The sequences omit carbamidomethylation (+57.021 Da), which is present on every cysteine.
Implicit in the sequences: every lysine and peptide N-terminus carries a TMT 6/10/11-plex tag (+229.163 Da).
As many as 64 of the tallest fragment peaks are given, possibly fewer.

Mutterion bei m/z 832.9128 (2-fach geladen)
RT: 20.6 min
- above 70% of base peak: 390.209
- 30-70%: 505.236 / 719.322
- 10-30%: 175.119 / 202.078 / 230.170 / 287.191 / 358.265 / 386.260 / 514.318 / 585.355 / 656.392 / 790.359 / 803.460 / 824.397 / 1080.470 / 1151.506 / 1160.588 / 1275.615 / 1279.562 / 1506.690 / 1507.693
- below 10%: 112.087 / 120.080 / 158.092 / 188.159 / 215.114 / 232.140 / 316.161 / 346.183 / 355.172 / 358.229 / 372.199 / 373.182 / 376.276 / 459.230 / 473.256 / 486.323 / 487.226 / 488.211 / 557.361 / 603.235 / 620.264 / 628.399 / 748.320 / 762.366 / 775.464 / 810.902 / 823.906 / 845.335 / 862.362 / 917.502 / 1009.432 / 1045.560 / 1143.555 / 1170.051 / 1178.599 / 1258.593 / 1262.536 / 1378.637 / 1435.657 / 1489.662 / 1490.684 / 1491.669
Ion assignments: 390.209 -> y_4 | 505.236 -> y_5 | 656.392 -> b_5 | 1275.615 -> b_10 | 230.170 -> intact tag | 585.355 -> b_4 | 514.318 -> b_3 | 386.260 -> b_2 | 1160.588 -> b_9 | 824.397 -> precursor-NH3²⁺ | 287.191 -> b_1 | 803.460 -> b_6 | 358.265 -> a_2 | 1151.506 -> y_11 | 1080.470 -> y_10 | 175.119 -> y_1 | 1279.562 -> y_12 | 917.502 -> b_7 | 1009.432 -> y_9 | 823.906 -> precursor-H2O²⁺ | 158.092 -> y_1-NH3 | 862.362 -> y_8 | 487.226 -> y_5-H2O | 215.114 -> y_2-NH3 | 1262.536 -> y_12-NH3 | 1045.560 -> b_8 | 486.323 -> a_3 | 557.361 -> a_4 | 373.182 -> y_4-NH3 | 112.087 -> imm. R-NH3 | 488.211 -> y_5-NH3 | 628.399 -> a_5 | 1258.593 -> b_10-NH3 | 120.080 -> imm. F | 1378.637 -> y_13 | 775.464 -> a_6 | 620.264 -> y_6 | 372.199 -> y_4-H2O | 748.320 -> y_7 | 1143.555 -> b_9-NH3 | 316.161 -> y_3-NH3 | 603.235 -> y_6-NH3 | 232.140 -> y_2 | 845.335 -> y_8-NH3
Sequences that fit:
* GVQAAFNQDN[+0.9840]GTGR - 99%
Mods: deamidation on N10
Share of listed intensity explained: 71%
Backbone bonds with an ion: 12 of 13
Precursor neutral mass: 1663.811 Da
Residues the ladder does not order: G11-T12

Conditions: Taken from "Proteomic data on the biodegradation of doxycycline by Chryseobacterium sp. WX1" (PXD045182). The sample under study is from Chryseobacterium sp. P567. Digestion was done with trypsin. Acquisition details: instrument Orbitrap Exploris 480, fragmentation HCD.